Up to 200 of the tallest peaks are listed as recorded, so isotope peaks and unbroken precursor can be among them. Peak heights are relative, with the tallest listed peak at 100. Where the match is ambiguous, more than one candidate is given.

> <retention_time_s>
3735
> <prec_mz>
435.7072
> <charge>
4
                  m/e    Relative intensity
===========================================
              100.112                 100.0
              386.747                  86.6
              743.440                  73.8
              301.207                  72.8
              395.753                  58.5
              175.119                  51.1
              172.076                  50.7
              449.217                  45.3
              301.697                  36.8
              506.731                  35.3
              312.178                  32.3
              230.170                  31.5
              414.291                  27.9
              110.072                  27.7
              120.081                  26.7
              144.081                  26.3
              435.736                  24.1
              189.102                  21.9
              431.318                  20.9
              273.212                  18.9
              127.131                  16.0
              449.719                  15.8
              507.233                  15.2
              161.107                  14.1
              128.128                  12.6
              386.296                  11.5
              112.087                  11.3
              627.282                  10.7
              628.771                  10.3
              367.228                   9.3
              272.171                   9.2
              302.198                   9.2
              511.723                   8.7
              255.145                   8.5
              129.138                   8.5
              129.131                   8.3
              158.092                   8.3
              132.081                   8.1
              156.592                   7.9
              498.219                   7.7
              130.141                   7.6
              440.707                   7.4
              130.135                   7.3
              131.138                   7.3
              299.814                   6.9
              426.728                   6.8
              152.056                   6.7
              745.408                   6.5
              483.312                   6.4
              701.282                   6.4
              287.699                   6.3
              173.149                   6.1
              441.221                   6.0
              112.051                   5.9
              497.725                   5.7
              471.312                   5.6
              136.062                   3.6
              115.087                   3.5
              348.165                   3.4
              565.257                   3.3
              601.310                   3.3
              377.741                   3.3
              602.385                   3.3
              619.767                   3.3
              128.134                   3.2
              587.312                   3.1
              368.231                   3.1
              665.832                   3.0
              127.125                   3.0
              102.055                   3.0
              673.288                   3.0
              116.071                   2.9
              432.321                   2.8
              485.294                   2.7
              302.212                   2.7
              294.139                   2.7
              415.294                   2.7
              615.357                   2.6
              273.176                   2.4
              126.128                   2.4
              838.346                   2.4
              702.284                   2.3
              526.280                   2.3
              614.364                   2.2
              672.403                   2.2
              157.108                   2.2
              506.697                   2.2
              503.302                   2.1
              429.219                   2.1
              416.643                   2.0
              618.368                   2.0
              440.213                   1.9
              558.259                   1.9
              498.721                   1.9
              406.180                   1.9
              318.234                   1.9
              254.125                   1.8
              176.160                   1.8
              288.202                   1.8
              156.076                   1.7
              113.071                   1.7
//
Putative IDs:
#1 (tmt)-ALS(ph)FDNRGEEHR, probability 99%
Molecular formula: C67[13C]4H112N22[15N]O26P | Share of listed intensity explained: 46% | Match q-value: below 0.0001 | Source protein: Protein kinase C epsilon type (Prkce, P16054) | Position in protein: 366-377 | Protein's organism: Mus musculus | Neutral mass: 1738.800 Da | Stretches of unproven order: S3-F4, N6-R7, G8-E9
Explained peaks: 175.119 (y1); 312.178 (y2); 156.592 (y2++); 441.221 (y3); 627.282 (y5); 449.217 (y7++); 299.814 (y7+++); 506.731 (y8++); 301.207 (b1); 414.291 (b2); 157.108 (y1-H2O); 158.092 (y1-NH3); 440.213 (y7-H2O++); 440.707 (y7-NH3++); 497.725 (y8-H2O++); 498.219 (y8-NH3++); 483.312 (b3-H3PO4); 745.408 (b5-H3PO4); 601.310 (b9-H3PO4++); 665.832 (b10-H3PO4++); 273.212 (a1); 386.296 (a2); 102.055 (imm(E)); 110.072 (imm(H)); 112.087 (imm(R-NH3)); 120.081 (imm(F)); 230.170 (tag ion); 126.128 (tag reporter); 127.125 (tag reporter); 127.131 (tag reporter); 128.128 (tag reporter); 128.134 (tag reporter); 129.131 (tag reporter); 129.138 (tag reporter); 130.135 (tag reporter); 130.141 (tag reporter); 131.138 (tag reporter); 302.212 (b1 13C); 415.294 (b2 13C); 449.719 (y7++ 13C); 498.721 (y8-NH3++ 13C); 507.233 (y8++ 13C)

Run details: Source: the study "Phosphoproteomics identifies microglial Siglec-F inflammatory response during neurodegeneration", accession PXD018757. The biological material was derived from Mus musculus. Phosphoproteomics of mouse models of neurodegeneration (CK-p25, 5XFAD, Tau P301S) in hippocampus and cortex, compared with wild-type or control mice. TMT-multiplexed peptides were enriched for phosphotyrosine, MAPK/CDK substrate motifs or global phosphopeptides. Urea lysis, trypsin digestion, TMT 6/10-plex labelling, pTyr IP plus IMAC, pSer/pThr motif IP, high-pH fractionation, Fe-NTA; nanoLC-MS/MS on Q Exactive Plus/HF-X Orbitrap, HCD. Conditions of this sample: method: TMT labelled, phosphopeptide enrichment, LC-MS/MS. The peptides result from digestion with trypsin. Fragmentation mode: HCD.